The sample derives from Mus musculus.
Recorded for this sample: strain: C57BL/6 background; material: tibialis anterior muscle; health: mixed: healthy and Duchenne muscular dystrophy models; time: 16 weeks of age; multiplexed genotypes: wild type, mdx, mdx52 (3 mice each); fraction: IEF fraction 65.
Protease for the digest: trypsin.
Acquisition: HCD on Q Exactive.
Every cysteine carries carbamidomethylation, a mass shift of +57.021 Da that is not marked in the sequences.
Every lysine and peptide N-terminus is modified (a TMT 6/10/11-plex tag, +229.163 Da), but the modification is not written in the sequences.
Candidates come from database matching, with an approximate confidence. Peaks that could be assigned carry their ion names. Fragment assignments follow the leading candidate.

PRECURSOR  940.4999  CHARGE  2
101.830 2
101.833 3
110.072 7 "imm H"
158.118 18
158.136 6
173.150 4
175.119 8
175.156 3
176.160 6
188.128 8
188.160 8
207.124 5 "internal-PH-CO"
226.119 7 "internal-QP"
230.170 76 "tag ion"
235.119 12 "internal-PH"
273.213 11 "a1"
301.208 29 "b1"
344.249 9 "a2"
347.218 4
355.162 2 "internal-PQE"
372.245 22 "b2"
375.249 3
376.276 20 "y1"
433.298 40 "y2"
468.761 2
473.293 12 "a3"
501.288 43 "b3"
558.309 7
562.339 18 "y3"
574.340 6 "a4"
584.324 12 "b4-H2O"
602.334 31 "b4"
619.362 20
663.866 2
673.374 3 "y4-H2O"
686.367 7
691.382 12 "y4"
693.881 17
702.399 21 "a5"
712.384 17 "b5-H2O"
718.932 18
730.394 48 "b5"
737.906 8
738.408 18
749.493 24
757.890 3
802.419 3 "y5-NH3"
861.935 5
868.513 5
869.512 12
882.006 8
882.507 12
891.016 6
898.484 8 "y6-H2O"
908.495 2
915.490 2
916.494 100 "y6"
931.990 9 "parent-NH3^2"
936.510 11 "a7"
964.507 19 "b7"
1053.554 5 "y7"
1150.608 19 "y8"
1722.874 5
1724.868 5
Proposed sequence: AAETQPHPQEEGK (confidence 99%)
PTMs: only the fixed ones
Formula: C75[13C]8H132N20[15N]2O27
Precursor mass error: +0.6 ppm
Matched intensity: 71%
Backbone bonds with an ion: 11 of 12
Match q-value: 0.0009
From protein: Cardiomyopathy-associated protein 5 (Cmya5, Q70KF4)
Position in protein: 2386-2398
Species: Mus musculus
Observed mass: 1878.985 Da